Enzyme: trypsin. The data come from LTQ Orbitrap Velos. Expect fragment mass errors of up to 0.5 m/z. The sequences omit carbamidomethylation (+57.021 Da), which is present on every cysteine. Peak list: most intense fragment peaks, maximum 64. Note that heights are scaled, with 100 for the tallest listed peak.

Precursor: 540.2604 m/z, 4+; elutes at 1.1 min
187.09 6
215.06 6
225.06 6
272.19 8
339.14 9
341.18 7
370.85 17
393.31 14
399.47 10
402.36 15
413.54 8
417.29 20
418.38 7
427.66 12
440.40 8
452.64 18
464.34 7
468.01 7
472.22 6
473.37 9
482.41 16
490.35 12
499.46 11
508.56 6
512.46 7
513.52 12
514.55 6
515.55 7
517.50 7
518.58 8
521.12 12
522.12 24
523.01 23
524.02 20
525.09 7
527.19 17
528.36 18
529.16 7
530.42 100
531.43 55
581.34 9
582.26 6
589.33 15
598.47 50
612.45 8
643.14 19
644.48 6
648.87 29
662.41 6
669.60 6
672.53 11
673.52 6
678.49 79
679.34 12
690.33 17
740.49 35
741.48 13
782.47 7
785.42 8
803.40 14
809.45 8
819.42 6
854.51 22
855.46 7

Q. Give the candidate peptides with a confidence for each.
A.
1. DVTTGDTLCDPENPIILER 99%

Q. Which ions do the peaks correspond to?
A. a2 = 187.09 | b2 = 215.06 | y6^2 = 370.85 | y3 = 417.29 | y3 isotope = 418.38 | b9-H2O^2 = 473.37 | b9^2 = 482.41 | y4 = 530.42 | b6 or y10-H2O^2 = 589.33 | y10^2 = 598.47 | y11^2 = 678.49 | b7 = 690.33 | y6 = 740.49 | y6 isotope = 741.48 | b8 = 803.40 | y7 = 854.51 | y7 isotope = 855.46

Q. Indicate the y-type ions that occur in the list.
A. y3, y4, y6, y7, y10 and y11.

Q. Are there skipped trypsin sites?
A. None were missed.